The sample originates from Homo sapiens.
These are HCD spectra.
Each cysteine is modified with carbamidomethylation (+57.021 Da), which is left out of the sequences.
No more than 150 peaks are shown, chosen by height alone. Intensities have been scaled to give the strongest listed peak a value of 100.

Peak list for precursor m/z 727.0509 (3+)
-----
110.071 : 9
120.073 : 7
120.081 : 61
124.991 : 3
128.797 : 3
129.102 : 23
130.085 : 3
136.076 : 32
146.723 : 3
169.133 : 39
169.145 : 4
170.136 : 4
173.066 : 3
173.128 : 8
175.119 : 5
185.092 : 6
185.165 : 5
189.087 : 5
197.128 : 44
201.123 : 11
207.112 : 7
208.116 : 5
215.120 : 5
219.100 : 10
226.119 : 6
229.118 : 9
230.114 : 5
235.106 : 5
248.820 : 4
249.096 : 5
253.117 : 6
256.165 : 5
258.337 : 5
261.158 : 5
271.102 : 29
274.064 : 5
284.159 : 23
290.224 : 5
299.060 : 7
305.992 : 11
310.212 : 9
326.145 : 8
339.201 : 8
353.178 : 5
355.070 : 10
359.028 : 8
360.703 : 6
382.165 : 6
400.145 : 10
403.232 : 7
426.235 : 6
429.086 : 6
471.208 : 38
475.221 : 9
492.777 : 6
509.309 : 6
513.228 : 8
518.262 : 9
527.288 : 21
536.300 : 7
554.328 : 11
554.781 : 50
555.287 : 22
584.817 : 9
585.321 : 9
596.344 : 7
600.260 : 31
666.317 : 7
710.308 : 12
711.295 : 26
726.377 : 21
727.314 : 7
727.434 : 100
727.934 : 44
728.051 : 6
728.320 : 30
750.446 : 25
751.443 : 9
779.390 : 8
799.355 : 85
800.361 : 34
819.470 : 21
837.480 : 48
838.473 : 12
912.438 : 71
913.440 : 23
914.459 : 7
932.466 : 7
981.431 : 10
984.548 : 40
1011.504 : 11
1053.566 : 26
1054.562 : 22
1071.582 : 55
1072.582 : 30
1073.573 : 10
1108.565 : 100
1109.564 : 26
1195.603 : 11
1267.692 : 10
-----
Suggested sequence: KPGALSPVSFSPVLAQSLEHD
Confidence: confident
Modified residues: none
Elemental formula: C98H155N25O31
Error: -0.6 ppm
Matched intensity: 66%
From protein: E3 ubiquitin-protein ligase MGRN1 (MGRN1, O60291)
Location: 332-352
Protein's organism: Homo sapiens
Measured neutral mass: 2178.131 Da
Identified fragments:
271.102 y2
400.145 y3
513.228 y4
600.260 y5
799.355 y7
912.438 y8
1011.504 y9
1108.565 y10
554.781 y10²⁺
554.328 b6
750.446 b8
837.480 b9
984.548 b10
492.777 b10²⁺
1071.582 b11
584.817 b12²⁺
1267.692 b13
710.308 y6-H2O
711.295 y6-NH3
819.470 b9-H2O
1053.566 b11-H2O
527.288 b11-H2O²⁺
169.133 PV-CO internal
173.128 LS-CO internal
185.092 SP internal
197.128 PV internal
201.123 LS internal
207.112 SF-CO internal
226.119 PGA internal
235.106 SF internal
284.159 SPV internal
310.212 PVL internal
339.201 PGAL internal
426.235 PGALS internal
509.309 PVLAQ internal
518.262 PVSFS internal
110.071 immonium H
120.081 immonium F
170.136 PV-CO internal+i
555.287 y10²⁺+i
585.321 b12²⁺+i
751.443 b8+i
800.361 y7+i
913.440 y8+i
1054.562 b11-H2O+i
1072.582 b11+i
1109.564 y10+i